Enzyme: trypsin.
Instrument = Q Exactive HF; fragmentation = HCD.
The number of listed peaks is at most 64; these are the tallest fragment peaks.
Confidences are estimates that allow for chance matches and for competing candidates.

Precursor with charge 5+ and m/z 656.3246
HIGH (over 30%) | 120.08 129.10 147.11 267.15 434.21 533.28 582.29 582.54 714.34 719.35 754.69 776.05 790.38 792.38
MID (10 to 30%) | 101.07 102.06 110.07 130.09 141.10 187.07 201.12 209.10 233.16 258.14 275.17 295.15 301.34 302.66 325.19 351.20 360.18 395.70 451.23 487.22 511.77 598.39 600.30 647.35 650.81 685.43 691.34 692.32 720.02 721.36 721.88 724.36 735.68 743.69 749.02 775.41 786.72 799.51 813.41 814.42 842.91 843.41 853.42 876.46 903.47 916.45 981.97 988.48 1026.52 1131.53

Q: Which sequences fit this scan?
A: HAPQVADAILGNQMFTHYDRAHIAQLCEK (99%)

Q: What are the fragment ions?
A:
- 101.07: Q immonium
- 102.06: E immonium
- 110.07: H immonium
- 120.08: F immonium
- 129.10: y1-H2O
- 130.09: y1-NH3
- 147.11: y1
- 187.07: internal AD
- 209.10: b2
- 258.14: y2-H2O
- 267.15: b5++
- 302.66: b6++
- 325.19: internal PQV
- 360.18: b7++
- 395.70: b8++
- 434.21: b4
- 533.28: b5
- 582.29: internal PQVADA
- 691.34: y6
- 719.35: b7
- 735.68: y18+++
- 754.69: y19+++
- 790.38: b8
- 792.38: y13++
- 842.91: y14++
- 843.41: y14++ iso1
- 903.47: b9
- 916.45: b17++
- 981.97: y16++
- 1131.53: y19++

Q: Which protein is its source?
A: Clathrin heavy chain 1 (Cltc, Q68FD5), residues 591 to 619; number of other genes with the same peptide: 1.

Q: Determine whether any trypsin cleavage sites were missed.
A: After R20; 1 in total.

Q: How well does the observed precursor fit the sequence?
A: Taking 656.3257 as the calculated m/z, the error equals -1.7 ppm.

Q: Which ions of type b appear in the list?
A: b2, b4, b5, b6, b7, b8, b9 and b17.